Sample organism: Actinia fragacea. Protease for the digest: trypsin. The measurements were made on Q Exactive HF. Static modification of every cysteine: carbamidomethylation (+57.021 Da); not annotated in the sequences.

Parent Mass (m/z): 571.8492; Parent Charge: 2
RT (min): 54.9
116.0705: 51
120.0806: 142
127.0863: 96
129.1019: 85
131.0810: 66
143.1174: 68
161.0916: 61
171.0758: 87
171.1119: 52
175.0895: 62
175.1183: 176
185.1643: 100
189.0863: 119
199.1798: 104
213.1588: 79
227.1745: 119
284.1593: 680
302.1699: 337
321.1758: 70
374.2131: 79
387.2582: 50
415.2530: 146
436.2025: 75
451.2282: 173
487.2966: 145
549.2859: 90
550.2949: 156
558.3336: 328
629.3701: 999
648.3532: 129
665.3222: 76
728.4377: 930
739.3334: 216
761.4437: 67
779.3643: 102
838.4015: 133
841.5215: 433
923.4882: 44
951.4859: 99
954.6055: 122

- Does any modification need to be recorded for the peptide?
  No.

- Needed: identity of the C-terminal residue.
  R = arginine.

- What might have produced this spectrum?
  STLLVAALQAR
Match probability: 99%
Competing matches: nothing close

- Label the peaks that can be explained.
  143.1174 is int VA-CO, 161.0916 is a2, 171.0758 is b2-H2O, 171.1119 is int VA, 175.1183 is y1, 185.1643 is int LV-CO, 189.0863 is b2, 199.1798 is int LL-CO, 213.1588 is int LV, 227.1745 is int LL, 284.1593 is b3-H2O, 302.1699 is b3, 374.2131 is y3, 387.2582 is a4, 415.2530 is b4, 487.2966 is y4, 558.3336 is y5, 629.3701 is y6, 728.4377 is y7, 841.5215 is y8, 954.6055 is y9
Apparently also in the isolation window: SAPRPDDVLIVIDSSK, charge 3, m/z 571.31; its peaks: 321.1758 is y3, 436.2025 is y4, 549.2859 is y5, 648.3532 is y6, 739.3334 is b7, 838.4015 is b8, 951.4859 is b9